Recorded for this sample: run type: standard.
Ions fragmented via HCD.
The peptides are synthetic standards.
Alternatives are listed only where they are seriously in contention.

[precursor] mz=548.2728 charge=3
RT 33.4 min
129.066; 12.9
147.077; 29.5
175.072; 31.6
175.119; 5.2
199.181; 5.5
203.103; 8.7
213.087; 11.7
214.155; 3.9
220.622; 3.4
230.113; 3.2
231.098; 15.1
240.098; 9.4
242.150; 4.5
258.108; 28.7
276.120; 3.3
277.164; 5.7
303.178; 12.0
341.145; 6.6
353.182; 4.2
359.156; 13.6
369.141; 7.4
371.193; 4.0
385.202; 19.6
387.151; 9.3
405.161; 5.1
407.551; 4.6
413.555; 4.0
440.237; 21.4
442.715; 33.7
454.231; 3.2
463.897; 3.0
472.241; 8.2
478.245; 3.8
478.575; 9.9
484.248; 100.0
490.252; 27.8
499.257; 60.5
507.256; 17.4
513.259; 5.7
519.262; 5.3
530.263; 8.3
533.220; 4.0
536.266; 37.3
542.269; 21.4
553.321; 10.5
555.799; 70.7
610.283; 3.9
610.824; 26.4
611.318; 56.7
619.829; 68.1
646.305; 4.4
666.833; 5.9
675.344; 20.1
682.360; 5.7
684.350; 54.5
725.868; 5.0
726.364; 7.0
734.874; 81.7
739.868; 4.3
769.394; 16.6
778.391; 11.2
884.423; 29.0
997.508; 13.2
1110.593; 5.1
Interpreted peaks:
- a2, 147.077
- b2, 175.072
- y1, 175.119
- internal TE-28, 203.103
- internal TE-18, 213.087
- internal QL-28, 214.155
- y3^2+, 220.622
- internal TE, 231.098
- internal QL, 242.150
- b3-18, 258.108
- b3, 276.120
- y4^2+, 277.164
- y2, 303.178
- internal TEQ-18, 341.145
- internal EQL-18, 353.182
- internal TEQ, 359.156
- internal EQL, 371.193
- y6^2+, 385.202
- b4-18, 387.151
- b4, 405.161
- y3, 440.237
- y7^2+, 442.715
- internal TEQL, 472.241
- y8-18^2+, 490.252
- y8^2+, 499.257
- y13^3+, 519.262
- b5, 533.220
- parent-18^3+, 542.269
- y4, 553.321
- y9^2+, 555.799
- y10-18^2+, 610.824
- y10-17^2+, 611.318
- y10^2+, 619.829
- b6, 646.305
- y11-18^2+, 675.344
- y5, 682.360
- y11^2+, 684.350
- y12-18^2+, 725.868
- y12-17^2+, 726.364
- y12^2+, 734.874
- y6, 769.394
- y13^2+, 778.391
- y7, 884.423
- y8, 997.508
- y9, 1110.593
ID: SSTEQLIDSEIHQR
Confidence: very strong
Other contenders: -
Modified residues: none
Error: +0.5 ppm
Backbone bonds with an ion: 13 of 13
Residues whose order the peaks leave open: none